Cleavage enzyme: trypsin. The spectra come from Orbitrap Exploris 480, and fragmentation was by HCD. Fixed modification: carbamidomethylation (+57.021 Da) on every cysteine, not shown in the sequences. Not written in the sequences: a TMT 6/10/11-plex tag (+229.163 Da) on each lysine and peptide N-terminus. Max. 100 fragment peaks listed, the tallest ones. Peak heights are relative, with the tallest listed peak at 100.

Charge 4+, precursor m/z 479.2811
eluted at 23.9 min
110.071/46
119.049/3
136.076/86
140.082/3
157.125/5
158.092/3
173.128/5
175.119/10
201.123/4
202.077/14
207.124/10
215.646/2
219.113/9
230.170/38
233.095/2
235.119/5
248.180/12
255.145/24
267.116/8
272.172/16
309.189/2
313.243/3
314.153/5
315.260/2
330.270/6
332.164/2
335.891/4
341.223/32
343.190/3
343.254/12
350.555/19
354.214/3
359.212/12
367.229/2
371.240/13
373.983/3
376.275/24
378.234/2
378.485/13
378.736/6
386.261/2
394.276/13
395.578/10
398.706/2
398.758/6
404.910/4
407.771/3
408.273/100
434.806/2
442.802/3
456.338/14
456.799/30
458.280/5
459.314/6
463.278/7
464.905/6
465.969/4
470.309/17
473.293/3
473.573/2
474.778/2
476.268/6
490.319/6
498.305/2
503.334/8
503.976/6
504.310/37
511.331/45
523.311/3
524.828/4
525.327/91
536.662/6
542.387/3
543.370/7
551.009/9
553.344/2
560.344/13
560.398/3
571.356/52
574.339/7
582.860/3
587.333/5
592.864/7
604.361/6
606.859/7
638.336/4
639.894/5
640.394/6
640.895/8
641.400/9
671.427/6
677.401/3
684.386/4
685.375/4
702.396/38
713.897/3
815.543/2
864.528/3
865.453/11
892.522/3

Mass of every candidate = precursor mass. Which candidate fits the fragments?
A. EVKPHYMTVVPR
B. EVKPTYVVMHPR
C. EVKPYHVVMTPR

Answer: A (EVKPHYMTVVPR). Matched b and y ions stand at 16 for A, 7 for B and 10 for C.

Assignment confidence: near certain, 99%
Assigned peaks: 408.27 (b3^2), 525.33 (b5^2), 136.08 (imm Y), 571.36 (y5), 110.07 (imm H), 702.40 (y6), 230.17 (whole tag), 456.80 (b4^2), 255.15 (y2-NH3), 350.56 (b5^3), 470.31 (y4), 272.17 (y2), 371.24 (y3), 359.21 (b1), 865.45 (y7), 175.12 (y1), 207.12 (internal-PH-CO), 606.86 (b6^2), 235.12 (internal-PH), 314.15 (internal-MTV-H2O), 458.28 (b2), 173.13 (internal-TV-CO), 684.39 (y6-H2O), 201.12 (internal-TV), 685.38 (y6-NH3), 404.91 (b6^3), 343.19 (y6-NH3^2), 158.09 (y1-NH3), 354.21 (y3-NH3), 713.90 (b8-H2O^2), 815.54 (b3), 553.34 (y5-H2O), 233.10 (internal-MT), 332.16 (internal-MTV), 474.78 (p-H2O^4)